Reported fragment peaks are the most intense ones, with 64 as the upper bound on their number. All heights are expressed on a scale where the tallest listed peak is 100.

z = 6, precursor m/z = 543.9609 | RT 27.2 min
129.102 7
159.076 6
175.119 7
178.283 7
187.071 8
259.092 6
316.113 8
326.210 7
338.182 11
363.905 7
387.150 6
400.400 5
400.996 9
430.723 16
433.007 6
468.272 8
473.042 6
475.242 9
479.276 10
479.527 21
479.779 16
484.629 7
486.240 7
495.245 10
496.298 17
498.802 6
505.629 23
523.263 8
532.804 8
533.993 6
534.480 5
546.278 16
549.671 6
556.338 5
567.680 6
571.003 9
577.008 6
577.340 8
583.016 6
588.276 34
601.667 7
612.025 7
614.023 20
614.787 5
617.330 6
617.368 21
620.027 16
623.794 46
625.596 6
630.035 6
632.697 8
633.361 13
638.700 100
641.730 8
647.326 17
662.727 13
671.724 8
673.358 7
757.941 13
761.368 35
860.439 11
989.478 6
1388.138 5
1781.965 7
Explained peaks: 175.119 = y1; 338.182 = y2; 475.242 = y3; 546.278 = y4; 647.326 = y5; 761.368 = y6; 860.439 = y7; 430.723 = y7 2+; 989.478 = y8; 495.245 = y8 2+; 588.276 = y10 2+; 623.794 = y11 2+; 757.941 = b13 2+; 505.629 = b13 3+; 577.008 = b15 3+; 638.700 = b17 3+; 671.724 = b18 3+; 486.240 = y8-H2O 2+; 614.787 = y11-H2O 2+; 159.076 = internal GE-CO; 187.071 = internal GE; 259.092 = internal EE; 316.113 = internal GEE; 387.150 = internal AGEE; 577.340 = b15 3+ isotope
Call: RGQRPAKPLLLM(ox)HITQGVAGEEVNTAHYR
Certainty: fairly high, 90%
Modifications: oxidation on M12 | Molecular formula: C141H232N46O41S | Bond coverage: 13 of 28 | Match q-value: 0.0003 | Protein's organism: Escherichia coli | Measured neutral mass: 3257.722 Da

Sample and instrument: Species: Escherichia coli. Experimental condition: material: Fanconi anaemia monoubiquitin ligase complex; extract: SCX fractionation; fraction: SCX 25 to 28. The protease used was trypsin. Acquisition instrument: Q Exactive.